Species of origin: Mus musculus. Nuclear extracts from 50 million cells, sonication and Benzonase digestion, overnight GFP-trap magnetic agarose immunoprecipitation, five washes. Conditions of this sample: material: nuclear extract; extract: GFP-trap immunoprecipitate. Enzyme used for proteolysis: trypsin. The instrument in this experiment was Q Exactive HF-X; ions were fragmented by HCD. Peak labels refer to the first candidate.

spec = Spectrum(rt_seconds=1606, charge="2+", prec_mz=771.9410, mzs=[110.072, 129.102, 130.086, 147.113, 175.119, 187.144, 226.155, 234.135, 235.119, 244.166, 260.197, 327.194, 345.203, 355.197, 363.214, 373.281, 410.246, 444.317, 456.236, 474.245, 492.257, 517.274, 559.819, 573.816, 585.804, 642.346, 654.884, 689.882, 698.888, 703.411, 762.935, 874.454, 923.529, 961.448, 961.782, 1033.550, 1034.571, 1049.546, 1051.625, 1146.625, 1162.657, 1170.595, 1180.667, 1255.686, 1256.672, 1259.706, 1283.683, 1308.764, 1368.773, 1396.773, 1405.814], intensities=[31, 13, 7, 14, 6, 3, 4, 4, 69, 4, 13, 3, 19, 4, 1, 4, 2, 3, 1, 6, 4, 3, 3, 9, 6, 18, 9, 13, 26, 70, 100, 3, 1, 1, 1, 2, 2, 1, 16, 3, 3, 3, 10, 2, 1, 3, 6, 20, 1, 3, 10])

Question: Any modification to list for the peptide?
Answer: None.

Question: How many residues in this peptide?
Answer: It has 14 residues.

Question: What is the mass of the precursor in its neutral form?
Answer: Taking the proton mass 1.00728 off the m/z and then multiplying by 2 gives 1541.867 Da.

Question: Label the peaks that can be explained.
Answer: {"y1 +K": 147.113, "y2 +L": 260.197, "y3 +L": 373.281, "y4 +A": 444.317, "y10": 1051.625, "y11 +E": 1180.667, "y12 +K": 1308.764, "y12²⁺": 654.884, "y13 +P": 1405.814, "y13²⁺": 703.411, "b2 +HP": 235.119, "b3 +K": 363.214, "b4 +E": 492.257, "b7 +PRE": 874.454, "b11": 1170.595, "b11²⁺": 585.804, "b12 +L": 1283.683, "b12²⁺": 642.346, "b13 +L": 1396.773, "b13²⁺": 698.888, "y1-H2O": 129.102, "y1-NH3": 130.086, "y11-H2O": 1162.657, "b3-H2O": 345.203, "b4-H2O": 474.245, "b13-H2O²⁺": 689.882, "a12": 1255.686, "a13": 1368.773, "precursor-H2O²⁺": 762.935, "PK internal": 226.155, "PKE internal": 355.197, "H immonium": 110.072}

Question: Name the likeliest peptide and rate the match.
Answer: HPKEPREPGAALLK
Posterior probability: 99%

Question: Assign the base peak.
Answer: The peak at m/z 762.935 belongs to precursor-H2O²⁺, i.e. the whole peptide after loss of water.

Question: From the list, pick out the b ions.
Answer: b2, b3, b4, b7, b11, b12 and b13.

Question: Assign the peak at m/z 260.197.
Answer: Ion: y2. m/z: 260.197. Corresponds to the last 2 residues (LK), charge 1+.

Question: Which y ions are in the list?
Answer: y1, y2, y3, y4, y10, y11, y12 and y13.